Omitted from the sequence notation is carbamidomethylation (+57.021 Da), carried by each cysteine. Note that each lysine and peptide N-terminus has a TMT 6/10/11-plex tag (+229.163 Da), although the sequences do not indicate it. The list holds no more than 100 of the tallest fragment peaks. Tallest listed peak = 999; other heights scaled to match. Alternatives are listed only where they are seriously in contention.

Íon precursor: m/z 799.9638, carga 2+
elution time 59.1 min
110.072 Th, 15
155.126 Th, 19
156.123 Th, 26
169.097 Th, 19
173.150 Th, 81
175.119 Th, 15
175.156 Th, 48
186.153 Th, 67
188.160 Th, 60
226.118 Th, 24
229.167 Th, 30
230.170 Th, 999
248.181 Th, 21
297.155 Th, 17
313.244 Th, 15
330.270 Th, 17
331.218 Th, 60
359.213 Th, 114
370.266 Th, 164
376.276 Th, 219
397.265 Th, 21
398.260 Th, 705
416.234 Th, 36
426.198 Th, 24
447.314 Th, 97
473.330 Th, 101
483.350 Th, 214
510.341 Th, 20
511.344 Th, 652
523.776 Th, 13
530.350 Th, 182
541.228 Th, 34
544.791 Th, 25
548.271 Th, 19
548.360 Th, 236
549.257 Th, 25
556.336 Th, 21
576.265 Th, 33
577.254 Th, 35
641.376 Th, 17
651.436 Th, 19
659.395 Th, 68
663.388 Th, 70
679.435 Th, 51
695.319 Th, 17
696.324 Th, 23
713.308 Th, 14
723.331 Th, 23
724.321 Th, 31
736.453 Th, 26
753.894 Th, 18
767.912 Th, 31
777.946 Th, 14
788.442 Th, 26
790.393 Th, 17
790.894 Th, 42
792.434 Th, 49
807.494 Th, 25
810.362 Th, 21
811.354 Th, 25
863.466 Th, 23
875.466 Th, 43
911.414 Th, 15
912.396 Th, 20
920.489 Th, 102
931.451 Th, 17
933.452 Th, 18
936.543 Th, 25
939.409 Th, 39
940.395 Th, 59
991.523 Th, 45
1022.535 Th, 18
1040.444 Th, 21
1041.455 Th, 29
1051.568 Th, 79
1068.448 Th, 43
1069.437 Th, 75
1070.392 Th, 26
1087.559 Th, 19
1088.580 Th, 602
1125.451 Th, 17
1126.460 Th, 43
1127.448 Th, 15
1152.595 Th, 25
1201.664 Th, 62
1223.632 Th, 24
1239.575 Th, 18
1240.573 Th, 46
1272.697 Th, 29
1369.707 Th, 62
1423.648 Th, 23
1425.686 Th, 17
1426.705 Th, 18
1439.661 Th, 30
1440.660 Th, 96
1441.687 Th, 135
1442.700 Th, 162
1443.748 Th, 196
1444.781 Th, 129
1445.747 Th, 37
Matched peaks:
| m/z | ion |
|---|---|
| 169.097 | PA internal |
| 226.118 | PAG internal |
| 230.170 | tag ion |
| 297.155 | PAGA internal |
| 370.266 | a2 |
| 376.276 | y1 |
| 398.260 | b2 |
| 426.198 | PAGAE internal |
| 447.314 | y2 |
| 483.350 | a3 |
| 511.344 | b3 |
| 530.350 | y3-H2O |
| 541.228 | PAGAED internal |
| 544.791 | y9^2 |
| 548.360 | y3 |
| 651.436 | a5 |
| 663.388 | y4 |
| 679.435 | b5 |
| 736.453 | b6 |
| 792.434 | y5 |
| 807.494 | b7 |
| 863.466 | y6 |
| 920.489 | y7 |
| 936.543 | b8 |
| 991.523 | y8 |
| 1051.568 | b9 |
| 1088.580 | y9 |
| 1201.664 | y10 |
| 1272.697 | y11 |
Plausible peptides:
- PALPAGAEDTAK: 99%
Calculated mass: 1597.9081 Da
Backbone bonds with an ion: 11 of 11
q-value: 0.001
Taxon: Canis lupus
Stretches of unproven order: none

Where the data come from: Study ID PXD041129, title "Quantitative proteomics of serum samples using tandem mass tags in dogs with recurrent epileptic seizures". Source organism: Canis lupus. Sample details: material: serum. Digestion of the proteins employed trypsin. MS used: Q Exactive.